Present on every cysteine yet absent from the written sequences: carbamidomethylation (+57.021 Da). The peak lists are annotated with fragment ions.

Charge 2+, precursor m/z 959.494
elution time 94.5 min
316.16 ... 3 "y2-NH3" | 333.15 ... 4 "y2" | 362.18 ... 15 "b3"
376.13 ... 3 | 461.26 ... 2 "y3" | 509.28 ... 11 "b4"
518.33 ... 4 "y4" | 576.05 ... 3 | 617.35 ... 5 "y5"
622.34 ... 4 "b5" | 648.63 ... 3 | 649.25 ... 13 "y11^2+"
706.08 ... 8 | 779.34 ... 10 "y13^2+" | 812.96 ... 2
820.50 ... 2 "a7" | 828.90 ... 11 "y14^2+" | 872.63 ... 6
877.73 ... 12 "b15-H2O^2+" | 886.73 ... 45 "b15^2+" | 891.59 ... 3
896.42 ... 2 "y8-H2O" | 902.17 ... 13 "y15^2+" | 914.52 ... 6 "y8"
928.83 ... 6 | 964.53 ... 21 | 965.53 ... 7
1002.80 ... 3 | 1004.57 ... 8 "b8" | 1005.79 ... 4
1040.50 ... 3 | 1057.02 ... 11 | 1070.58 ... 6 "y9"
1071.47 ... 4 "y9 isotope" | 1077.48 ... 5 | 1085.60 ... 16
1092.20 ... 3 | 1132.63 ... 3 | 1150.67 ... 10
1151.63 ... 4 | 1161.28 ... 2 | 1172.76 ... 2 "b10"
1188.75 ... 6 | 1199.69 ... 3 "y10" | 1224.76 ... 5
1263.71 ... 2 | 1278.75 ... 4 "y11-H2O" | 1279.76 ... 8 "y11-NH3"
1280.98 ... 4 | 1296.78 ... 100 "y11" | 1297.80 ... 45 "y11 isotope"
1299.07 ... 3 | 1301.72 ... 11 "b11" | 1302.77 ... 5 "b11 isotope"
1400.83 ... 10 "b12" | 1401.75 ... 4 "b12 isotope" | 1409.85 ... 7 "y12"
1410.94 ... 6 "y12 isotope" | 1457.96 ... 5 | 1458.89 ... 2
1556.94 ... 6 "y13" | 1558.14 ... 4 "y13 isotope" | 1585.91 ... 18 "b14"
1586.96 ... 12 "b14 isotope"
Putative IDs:
#1 DFVFIPERPAEVGKWQ 0.99
Mods: none; Matched intensity: 73%; Cleavages seen: 14 of 15; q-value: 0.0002; From protein: ATP-dependent 6-phosphofructokinase (pfk1, O42938); Measured neutral mass: 1916.973 Da

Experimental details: This sample is of Schizosaccharomyces pombe OY26 origin. Conditions of this sample: strain: oy26; material: whole cell lysate; extract: in-gel digest with AspN. Protease for the digest: Asp-N. Fragmentation was carried out by CID, with LTQ Orbitrap Elite as the instrument. The fragment scans are low resolution (about ±0.5 m/z).